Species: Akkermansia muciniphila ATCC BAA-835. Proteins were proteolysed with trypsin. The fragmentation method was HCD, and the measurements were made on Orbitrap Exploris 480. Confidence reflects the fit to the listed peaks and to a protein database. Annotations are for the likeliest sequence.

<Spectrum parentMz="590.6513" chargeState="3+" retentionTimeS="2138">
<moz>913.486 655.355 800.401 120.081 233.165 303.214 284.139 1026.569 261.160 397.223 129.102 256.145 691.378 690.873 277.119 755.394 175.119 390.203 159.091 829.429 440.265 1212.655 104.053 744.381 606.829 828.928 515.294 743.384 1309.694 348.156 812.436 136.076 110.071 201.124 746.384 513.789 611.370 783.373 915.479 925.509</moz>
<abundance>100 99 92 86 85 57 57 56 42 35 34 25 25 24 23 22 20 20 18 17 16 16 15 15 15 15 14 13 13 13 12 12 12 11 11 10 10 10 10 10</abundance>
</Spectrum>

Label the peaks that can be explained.
120.081 -> imm. F | 159.091 -> imm. W | 175.119 -> y1 | 233.165 -> a2 | 256.145 -> int. PW-CO | 261.160 -> b2 | 277.119 -> int. FE | 284.139 -> int. PW | 303.214 -> y2 | 348.156 -> int. FEA | 390.203 -> b3 | 397.223 -> int. PWI | 513.789 -> y9++ | 515.294 -> y4 | 606.829 -> y10++ | 655.355 -> y11++ | 690.873 -> y12++ | 691.378 -> y12++ isotope | 743.384 -> y6 | 746.384 -> y13-H2O++ | 755.394 -> y13++ | 783.373 -> y7-NH3 | 800.401 -> y7 | 828.928 -> y14++ | 829.429 -> y14++ isotope | 913.486 -> y8 | 1026.569 -> y9 | 1212.655 -> y10 | 1309.694 -> y11

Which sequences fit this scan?
IFEAPWILGNNPDKR, confident, 99%

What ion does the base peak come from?
The signal at m/z 913.486 is annotated y8: the last 8 residues (LGNNPDKR), charge 1+.